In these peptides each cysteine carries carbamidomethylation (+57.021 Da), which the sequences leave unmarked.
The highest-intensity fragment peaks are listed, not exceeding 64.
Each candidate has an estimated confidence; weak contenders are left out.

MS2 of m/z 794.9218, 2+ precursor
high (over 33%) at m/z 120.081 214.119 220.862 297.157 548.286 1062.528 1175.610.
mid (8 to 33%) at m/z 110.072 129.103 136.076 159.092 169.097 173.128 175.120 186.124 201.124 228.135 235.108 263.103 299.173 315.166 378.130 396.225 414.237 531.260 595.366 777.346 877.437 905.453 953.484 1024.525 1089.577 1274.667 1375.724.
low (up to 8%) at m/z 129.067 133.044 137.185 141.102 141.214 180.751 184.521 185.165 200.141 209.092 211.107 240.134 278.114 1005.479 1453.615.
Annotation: 120.081 F immonium, 173.128 int(VT-CO), 175.120 y1, 186.124 a2, 201.124 int(VT), 214.119 b2, 297.157 b3-H2O, 299.173 int(IGQ), 315.166 b3, 396.225 b4-H2O, 414.237 b4, 531.260 y4-NH3, 548.286 y4, 877.437 y7, 1024.525 b10-NH3, 1062.528 y9, 1175.610 y10, 1274.667 y11, 1375.724 y12
Call: NVTVIGQETVPFER 99%
Modified residues: none | Precursor mass error: +2.1 ppm | Share of listed intensity explained: 51% | Backbone bonds with an ion: 7 of 13 | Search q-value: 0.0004 | Protein's organism: Toxoplasma gondii | Stretches of unproven order: N1-V2, G6-Q7, E8-V10, P11-E13

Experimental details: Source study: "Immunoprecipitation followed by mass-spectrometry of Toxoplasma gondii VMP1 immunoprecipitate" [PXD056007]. Sample from Toxoplasma gondii RH. Experimental condition: strain: RH TIR1; material: tachyzoites grown in human foreskin fibroblasts; genotype: parental (RHTIR1); treatment: no auxin (IAA); time: 48 h post-infection; extract: anti-HA immunoprecipitate. Protease: trypsin. The spectra come from Q Exactive HF, and fragmentation was by HCD.